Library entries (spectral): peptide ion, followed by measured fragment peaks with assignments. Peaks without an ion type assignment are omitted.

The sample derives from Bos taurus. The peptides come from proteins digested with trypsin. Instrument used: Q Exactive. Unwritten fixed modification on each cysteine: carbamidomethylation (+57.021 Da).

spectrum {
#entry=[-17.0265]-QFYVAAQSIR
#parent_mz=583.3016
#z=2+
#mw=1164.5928
(84.045 | 5) [a1]
(86.097 | 34) [L/I immonium]
(120.081 | 11) [F immonium]
(136.075 | 100) [Y immonium]
(171.113 | 16) [int. VA]
(175.118 | 10) [y1]
(422.170 | 13) [b3]
(503.292 | 10) [y4]
(574.327 | 31) [y5]
(645.366 | 72) [y6]
(744.433 | 14) [y7]
}
Confidence in the match: 99%

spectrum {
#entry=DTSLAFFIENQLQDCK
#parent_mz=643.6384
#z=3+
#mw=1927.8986
(147.112 | 13) [y1]
(173.128 | 26) [int. SL-CO]
(189.086 | 49) [a2]
(191.117 | 16) [int. AF-CO]
(199.071 | 34) [b2-H2O]
(201.123 | 23) [int. SL]
(217.081 | 23) [b2]
(219.112 | 24) [int. AF]
(226.081 | 21) [int. EN-H2O]
(233.164 | 25) [int. FI-CO]
(242.149 | 6) [int. QL]
(243.108 | 18) [int. NQ]
(243.133 | 11) [int. IE]
(244.092 | 9) [int. EN]
(254.149 | 9) [int. SLA-H2O]
(261.159 | 11) [int. FI]
(267.148 | 22) [int. FF-CO]
(272.159 | 22) [int. SLA]
(286.102 | 57) [b3-H2O]
(289.132 | 12) [y2-H2O]
(290.117 | 8) [y2-NH3]
(295.143 | 21) [int. FF]
(304.112 | 11) [b3]
(307.142 | 100) [y2]
(354.139 | 14) [int. ENQ-H2O]
(356.193 | 7) [int. NQL]
(357.175 | 12) [int. IEN]
(366.180 | 17) [int. AFF]
(372.150 | 8) [int. ENQ]
(399.186 | 19) [b4-H2O]
(404.122 | 7) [int. QDC]
(422.169 | 52) [y3]
(470.223 | 9) [b5-H2O]
(485.231 | 12) [int. IENQ]
(488.233 | 14) [b5]
(532.217 | 26) [y4-H2O]
(533.200 | 39) [y4-NH3]
(550.228 | 40) [y4]
(617.291 | 14) [b6-H2O]
(635.303 | 12) [b6]
(663.311 | 64) [y5]
(764.359 | 8) [b7-H2O]
(774.342 | 20) [y6-NH3]
(782.369 | 6) [b7]
(791.367 | 11) [y6]
(888.384 | 9) [y7-NH3]
(905.412 | 30) [y7]
(1016.443 | 13) [y8-H2O]
(1017.429 | 22) [y8-NH3]
(1034.452 | 38) [y8]
(1147.534 | 17) [y9]
(1294.601 | 8) [y10]
(1295.601 | 8) [y10 iso1]
}
Confidence in the match: 99%